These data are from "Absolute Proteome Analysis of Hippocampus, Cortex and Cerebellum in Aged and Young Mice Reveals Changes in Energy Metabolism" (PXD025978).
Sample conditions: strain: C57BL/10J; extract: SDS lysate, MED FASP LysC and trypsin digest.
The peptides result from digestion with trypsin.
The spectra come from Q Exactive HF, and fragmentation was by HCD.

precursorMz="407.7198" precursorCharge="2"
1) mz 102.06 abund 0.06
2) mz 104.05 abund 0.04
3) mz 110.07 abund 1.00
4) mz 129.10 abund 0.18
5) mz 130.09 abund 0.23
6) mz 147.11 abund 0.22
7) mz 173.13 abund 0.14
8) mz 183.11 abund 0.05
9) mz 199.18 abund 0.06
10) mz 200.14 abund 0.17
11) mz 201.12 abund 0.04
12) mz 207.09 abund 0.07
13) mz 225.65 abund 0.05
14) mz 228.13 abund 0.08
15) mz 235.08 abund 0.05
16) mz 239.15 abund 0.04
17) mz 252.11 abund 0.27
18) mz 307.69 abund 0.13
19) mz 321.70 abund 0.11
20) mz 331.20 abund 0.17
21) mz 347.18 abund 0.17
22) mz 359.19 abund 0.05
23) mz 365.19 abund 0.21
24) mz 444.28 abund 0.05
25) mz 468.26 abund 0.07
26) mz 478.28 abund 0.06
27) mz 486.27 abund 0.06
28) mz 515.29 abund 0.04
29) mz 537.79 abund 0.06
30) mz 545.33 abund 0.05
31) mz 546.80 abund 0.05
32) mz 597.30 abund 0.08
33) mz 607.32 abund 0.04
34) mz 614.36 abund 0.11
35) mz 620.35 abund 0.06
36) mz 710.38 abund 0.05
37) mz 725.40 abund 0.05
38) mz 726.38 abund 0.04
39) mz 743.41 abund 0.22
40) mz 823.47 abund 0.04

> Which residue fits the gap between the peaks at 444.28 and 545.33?
The step is 101.05; threonine (T) has residue mass 101.05 and matches it.

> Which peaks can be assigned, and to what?
129.10 -> y1-H2O, 130.09 -> y1-NH3, 147.11 -> y1, 321.70 -> y6++, 331.20 -> y3, 444.28 -> y4, 545.33 -> y5

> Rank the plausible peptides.
DGPTLPSK
Confidence in the match: confident
Close rivals: none